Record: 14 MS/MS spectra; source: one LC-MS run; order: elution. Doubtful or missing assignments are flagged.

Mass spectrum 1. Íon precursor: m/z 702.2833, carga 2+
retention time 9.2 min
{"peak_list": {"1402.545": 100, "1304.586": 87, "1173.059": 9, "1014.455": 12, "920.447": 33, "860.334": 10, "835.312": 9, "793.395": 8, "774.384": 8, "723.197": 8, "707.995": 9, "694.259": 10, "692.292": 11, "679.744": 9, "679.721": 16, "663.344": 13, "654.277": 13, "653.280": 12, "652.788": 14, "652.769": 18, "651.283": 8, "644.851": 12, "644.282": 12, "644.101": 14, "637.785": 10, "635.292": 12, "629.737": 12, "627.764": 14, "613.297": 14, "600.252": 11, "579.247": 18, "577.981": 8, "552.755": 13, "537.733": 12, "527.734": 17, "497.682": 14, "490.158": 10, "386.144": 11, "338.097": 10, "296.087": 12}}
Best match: GSGS[+79.9663]DQESQSVSR
ID confidence: weak
Other possibilities: GS[+79.9663]GSDQESQSVSR [very weak]
These differ only in where the modification sits.
Fragment annotation (first sequence):
  663.34 y6
  920.45 y8
  774.38 y7-H2O
  552.76 y10-H3PO4^2
  723.20 b7-H2O
  653.28 p-H3PO4^2

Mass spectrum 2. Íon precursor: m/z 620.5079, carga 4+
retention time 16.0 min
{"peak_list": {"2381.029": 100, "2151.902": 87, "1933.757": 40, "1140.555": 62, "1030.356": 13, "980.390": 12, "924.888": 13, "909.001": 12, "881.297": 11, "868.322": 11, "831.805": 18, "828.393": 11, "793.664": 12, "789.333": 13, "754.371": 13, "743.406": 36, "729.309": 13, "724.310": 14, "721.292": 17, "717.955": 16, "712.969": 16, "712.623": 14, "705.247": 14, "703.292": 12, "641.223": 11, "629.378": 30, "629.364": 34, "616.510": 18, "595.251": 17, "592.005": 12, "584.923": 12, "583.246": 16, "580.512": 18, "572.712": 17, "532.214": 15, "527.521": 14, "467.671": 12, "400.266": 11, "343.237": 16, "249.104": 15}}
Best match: T[+79.9663]KFASDDEHDEHDENGATGPVK
ID confidence: weak
Other possibilities: TKFAS[+79.9663]DDEHDEHDENGATGPVK [very weak]
These differ only in where the modification sits.
Fragment annotation (first sequence):
  343.24 y3
  629.36 y7
  743.41 y8
  1933.76 y18-H2O
  2151.90 y20-H2O

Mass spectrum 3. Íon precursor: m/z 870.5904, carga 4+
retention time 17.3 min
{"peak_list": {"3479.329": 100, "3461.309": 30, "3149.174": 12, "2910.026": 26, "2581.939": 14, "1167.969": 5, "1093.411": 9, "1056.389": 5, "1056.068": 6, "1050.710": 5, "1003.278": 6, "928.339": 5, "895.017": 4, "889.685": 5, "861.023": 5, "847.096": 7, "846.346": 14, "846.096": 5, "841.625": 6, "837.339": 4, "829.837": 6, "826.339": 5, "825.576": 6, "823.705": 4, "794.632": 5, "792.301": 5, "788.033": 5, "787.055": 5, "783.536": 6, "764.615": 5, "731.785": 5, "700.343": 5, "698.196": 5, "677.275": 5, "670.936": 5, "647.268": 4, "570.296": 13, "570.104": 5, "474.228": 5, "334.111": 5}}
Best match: ALEQQEAESDSS[+79.9663]DTEEKDDDDDDEEDVGKR
ID confidence: very weak
Other possibilities: ALEQQEAES[+79.9663]DSSDTEEKDDDDDDEEDVGKR [very weak]; ALEQQEAESDS[+79.9663]SDTEEKDDDDDDEEDVGKR [very weak]; ALEQQEAESDSSDT[+79.9663]EEKDDDDDDEEDVGKR [very weak]
These differ only in where the modification sits.
Fragment annotation (first sequence):
  474.23 y8^2
  764.62 y19^3
  2910.03 y25
  1056.07 y27^3
  792.30 y27^4
  570.30 b5
  3149.17 y27-NH3
  846.10 p-H3PO4^4
  3479.33 p
  846.35 p-H3PO4^4 M+1

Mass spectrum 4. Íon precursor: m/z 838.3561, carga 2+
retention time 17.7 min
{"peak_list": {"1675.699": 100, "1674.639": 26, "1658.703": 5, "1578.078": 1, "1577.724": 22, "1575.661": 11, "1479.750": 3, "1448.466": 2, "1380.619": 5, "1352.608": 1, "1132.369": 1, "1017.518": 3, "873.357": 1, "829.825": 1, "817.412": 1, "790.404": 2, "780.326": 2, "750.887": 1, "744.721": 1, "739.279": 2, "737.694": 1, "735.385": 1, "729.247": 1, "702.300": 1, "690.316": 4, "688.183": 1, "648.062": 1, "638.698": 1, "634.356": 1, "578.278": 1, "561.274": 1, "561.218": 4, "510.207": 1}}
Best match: RS[+79.9663]PAS[+79.9663]PSQAPYAQR
ID confidence: strong
Precursor error: +3.6 ppm
Fragment annotation:
  1017.52 y9
  1352.61 y12
  561.22 b5-H3PO4
  873.36 b8-H3PO4
  702.30 b13-H3PO4^2
  829.83 p-NH3^2
  1675.70 p

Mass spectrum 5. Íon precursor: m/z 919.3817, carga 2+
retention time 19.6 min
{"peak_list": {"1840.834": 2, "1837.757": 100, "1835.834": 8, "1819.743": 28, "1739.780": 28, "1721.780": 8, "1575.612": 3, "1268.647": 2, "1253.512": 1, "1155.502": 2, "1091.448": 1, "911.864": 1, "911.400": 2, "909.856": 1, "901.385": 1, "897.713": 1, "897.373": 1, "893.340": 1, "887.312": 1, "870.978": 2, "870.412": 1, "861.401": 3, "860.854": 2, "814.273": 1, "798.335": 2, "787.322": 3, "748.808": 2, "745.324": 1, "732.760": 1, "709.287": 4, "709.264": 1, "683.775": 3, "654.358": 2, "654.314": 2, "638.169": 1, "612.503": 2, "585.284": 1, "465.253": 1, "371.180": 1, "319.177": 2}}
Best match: ENVELSPTT[+79.9663]GHC[+57.0215]NSGR
ID confidence: weak
Other possibilities: ENVELS[+79.9663]PTTGHC[+57.0215]NSGR [very weak]; ENVELSPT[+79.9663]TGHC[+57.0215]NSGR [very weak]
These differ only in where the modification sits.
Fragment annotation (first sequence):
  787.32 y7
  683.78 y12^2
  585.28 b5
  870.41 b8
  1155.50 y11-H3PO4
  654.31 b6-H2O

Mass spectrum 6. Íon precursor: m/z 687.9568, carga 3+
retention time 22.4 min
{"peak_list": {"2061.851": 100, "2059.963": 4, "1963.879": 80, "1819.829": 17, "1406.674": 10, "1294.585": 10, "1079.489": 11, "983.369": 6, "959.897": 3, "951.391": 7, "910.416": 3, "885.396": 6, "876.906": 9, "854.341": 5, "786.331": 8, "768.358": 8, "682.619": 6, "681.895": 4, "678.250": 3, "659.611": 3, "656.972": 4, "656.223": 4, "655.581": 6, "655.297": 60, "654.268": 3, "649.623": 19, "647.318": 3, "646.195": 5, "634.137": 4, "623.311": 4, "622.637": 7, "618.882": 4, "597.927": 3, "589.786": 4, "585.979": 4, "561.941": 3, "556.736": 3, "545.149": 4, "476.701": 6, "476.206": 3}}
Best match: SGS[+79.9663]SQELDVKPSAS[+79.9663]PQER
ID confidence: weak
Other possibilities: SGSS[+79.9663]QELDVKPSAS[+79.9663]PQER [weak]
These differ only in where the modification sits.
Fragment annotation (first sequence):
  854.34 y7
  951.39 y8
  476.21 y8^2
  1079.49 y9
  589.79 y10^2
  1406.67 y12
  768.36 y13^2
  983.37 b9
  678.25 y5-H2O
  1819.83 y16-H3PO4
  910.42 y16-H3PO4^2
  786.33 b8-H3PO4
  885.40 b9-H3PO4
  655.30 p-H3PO4^3
  2061.85 p

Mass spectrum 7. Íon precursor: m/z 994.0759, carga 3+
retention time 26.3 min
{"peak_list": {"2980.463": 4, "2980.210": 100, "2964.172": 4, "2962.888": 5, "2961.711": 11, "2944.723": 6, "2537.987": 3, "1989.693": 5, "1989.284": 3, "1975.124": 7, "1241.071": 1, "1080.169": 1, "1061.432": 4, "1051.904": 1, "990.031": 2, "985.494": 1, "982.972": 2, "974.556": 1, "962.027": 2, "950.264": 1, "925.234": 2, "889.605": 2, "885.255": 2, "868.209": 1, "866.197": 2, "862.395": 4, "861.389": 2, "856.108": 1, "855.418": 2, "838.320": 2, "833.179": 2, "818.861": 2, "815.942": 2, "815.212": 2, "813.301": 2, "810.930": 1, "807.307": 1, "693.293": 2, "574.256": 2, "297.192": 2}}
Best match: ALEEGDGSVSGSS[+79.9663]PRSDIS[+79.9663]QPASQDGMR
ID confidence: very weak
Other possibilities: ALEEGDGS[+79.9663]VSGSSPRSDIS[+79.9663]QPASQDGMR [very weak]; ALEEGDGSVS[+79.9663]GSSPRSDIS[+79.9663]QPASQDGMR [very weak]; ALEEGDGSVSGSSPRS[+79.9663]DIS[+79.9663]QPASQDGMR [very weak]
These differ only in where the modification sits.
Fragment annotation (first sequence):
  693.29 y6
  861.39 y8
  2537.99 y24
  1051.90 b20-NH3^2
  2980.21 p

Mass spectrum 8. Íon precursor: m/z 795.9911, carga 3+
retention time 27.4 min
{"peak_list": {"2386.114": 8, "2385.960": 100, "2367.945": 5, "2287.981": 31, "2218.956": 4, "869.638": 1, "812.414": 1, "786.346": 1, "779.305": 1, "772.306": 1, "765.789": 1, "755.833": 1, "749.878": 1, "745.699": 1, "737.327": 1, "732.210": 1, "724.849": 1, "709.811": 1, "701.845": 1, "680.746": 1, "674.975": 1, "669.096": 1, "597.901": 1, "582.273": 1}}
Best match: S[+79.9663]PPRPSPGGLHY[+79.9663]SDEDIC[+57.0215]NK
ID confidence: weak
Other possibilities: S[+79.9663]PPRPSPGGLHYS[+79.9663]DEDIC[+57.0215]NK [very weak]; SPPRPS[+79.9663]PGGLHY[+79.9663]SDEDIC[+57.0215]NK [very weak]; SPPRPS[+79.9663]PGGLHYS[+79.9663]DEDIC[+57.0215]NK [very weak]
These differ only in where the modification sits.
Fragment annotation (first sequence):
  680.75 y10^2
  765.79 y12^2
  2218.96 y19
  582.27 b11^2
  755.83 b14-H3PO4^2
  2385.96 p

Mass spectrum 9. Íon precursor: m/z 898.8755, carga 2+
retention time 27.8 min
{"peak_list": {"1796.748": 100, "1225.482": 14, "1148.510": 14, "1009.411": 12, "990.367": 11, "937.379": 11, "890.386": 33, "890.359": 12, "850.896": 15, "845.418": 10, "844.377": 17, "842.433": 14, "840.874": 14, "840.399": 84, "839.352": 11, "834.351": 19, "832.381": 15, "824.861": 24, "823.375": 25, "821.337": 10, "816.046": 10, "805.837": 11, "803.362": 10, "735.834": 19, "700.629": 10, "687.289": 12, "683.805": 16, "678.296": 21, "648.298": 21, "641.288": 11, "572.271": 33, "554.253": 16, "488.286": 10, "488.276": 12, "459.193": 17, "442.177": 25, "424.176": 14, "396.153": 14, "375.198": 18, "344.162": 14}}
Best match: ENSQLDTS[+79.9663]PPC[+57.0215]LGGNK
ID confidence: strong
Precursor error: -4.6 ppm
Fragment annotation:
  375.20 y4
  488.29 y5
  842.43 y8
  1009.41 y9
  1225.48 y11
  834.35 y15^2
  572.27 b5
  687.29 b6
  554.25 b5-H2O
  890.36 p-NH3^2
  1796.75 p

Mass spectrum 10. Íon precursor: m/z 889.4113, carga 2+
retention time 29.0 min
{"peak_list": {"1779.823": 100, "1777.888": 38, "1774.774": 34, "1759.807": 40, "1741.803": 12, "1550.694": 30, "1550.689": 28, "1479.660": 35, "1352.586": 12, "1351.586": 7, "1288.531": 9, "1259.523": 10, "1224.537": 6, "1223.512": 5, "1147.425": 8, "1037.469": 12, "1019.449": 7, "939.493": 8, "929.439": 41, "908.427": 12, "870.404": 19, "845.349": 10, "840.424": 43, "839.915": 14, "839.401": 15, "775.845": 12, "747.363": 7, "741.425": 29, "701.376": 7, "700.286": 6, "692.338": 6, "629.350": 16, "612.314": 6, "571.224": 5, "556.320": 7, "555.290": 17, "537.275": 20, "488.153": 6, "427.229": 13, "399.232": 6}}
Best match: GLGAGAGAGEES[+79.9663]PATSLPR
ID confidence: strong
Precursor error: +2.1 ppm
Fragment annotation:
  741.43 y7
  908.43 y8
  1037.47 y9
  1223.51 y11
  1351.59 y13
  1479.66 y15
  1550.69 y16
  775.85 y16^2
  427.23 b6
  555.29 b8
  612.31 b9
  870.40 b11
  556.32 y5-NH3
  939.49 y9-H3PO4
  1019.45 y9-H2O
  537.28 b8-H2O
  1288.53 b15-H2O
  840.42 p-H3PO4^2

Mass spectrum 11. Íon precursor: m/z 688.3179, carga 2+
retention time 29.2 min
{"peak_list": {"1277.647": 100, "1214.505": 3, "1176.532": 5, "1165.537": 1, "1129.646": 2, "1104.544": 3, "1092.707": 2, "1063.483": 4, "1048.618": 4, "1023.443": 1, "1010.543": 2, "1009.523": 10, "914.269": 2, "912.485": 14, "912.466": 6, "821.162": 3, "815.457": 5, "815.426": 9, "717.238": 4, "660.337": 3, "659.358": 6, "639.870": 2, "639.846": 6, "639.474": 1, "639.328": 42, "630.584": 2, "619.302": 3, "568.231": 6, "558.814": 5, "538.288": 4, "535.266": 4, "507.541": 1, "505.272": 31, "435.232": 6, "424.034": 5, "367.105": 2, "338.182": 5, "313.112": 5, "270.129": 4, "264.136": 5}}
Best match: AGAS[+79.9663]PPPVSELDR
ID confidence: strong
Precursor error: +2.3 ppm
Fragment annotation:
  619.30 y5
  815.43 y7
  912.49 y8
  1009.52 y9
  505.27 y9^2
  1176.53 y10
  367.11 b4
  659.36 b8-H3PO4
  639.33 p-H3PO4^2

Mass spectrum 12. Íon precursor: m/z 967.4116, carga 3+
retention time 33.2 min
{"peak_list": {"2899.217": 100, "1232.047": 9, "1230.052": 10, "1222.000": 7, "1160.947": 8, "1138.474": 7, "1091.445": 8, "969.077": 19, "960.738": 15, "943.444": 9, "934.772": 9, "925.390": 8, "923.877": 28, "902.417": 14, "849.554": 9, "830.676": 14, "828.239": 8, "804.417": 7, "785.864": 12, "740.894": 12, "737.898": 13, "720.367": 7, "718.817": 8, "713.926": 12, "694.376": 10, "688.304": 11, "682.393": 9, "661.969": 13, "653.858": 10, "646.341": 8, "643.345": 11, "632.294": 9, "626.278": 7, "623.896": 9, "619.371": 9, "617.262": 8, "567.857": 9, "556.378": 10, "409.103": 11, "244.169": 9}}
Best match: no reliable match

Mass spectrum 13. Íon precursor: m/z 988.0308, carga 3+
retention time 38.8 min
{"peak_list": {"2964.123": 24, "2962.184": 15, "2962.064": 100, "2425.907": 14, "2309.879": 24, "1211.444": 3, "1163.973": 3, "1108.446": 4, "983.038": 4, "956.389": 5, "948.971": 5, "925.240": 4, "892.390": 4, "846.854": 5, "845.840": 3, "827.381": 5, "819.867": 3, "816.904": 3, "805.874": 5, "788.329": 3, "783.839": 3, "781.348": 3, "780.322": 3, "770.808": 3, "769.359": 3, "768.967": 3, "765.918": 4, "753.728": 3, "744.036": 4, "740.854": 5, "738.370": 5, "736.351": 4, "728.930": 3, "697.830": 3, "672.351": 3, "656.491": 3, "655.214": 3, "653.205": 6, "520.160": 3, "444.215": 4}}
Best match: DGDSYDPYDFS[+79.9663]DTEEEMPQVHT[+79.9663]PK
ID confidence: very weak
Other possibilities: DGDSYDPYDFSDT[+79.9663]EEEMPQVHT[+79.9663]PK [very weak]; DGDSYDPY[+79.9663]DFSDTEEEMPQVHT[+79.9663]PK [very weak]
These differ only in where the modification sits.
Fragment annotation (first sequence):
  2309.88 y18
  653.21 b6
  1163.97 y19-H3PO4^2
  520.16 b5-H2O
  2962.06 p

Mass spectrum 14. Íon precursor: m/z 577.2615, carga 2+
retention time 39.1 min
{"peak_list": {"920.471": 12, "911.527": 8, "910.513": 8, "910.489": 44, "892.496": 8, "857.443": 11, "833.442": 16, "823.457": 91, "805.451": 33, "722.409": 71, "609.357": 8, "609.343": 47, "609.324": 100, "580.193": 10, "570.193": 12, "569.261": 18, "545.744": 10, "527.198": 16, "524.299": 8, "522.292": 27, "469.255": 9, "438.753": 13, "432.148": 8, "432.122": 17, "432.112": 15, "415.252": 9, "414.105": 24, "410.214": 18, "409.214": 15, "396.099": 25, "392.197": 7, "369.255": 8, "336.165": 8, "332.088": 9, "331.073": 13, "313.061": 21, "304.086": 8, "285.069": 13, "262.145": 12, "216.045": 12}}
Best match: Y[+79.9663]STLSLFDK
ID confidence: very strong
Precursor error: -1.7 ppm
Fragment annotation:
  522.29 y4
  609.32 y5
  722.41 y6
  823.46 y7
  910.49 y8
  331.07 b2
  432.11 b3
  805.45 y7-H2O
  313.06 b2-H2O
  414.11 b3-H2O
  216.05 a1
  415.25 internal TLSL

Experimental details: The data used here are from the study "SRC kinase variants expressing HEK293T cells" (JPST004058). The origin of the sample is Homo sapiens. Sample details: strain: HEK293T; material: cell lysate; extract: TiO2 phosphopeptide enrichment. Digestion enzyme: trypsin.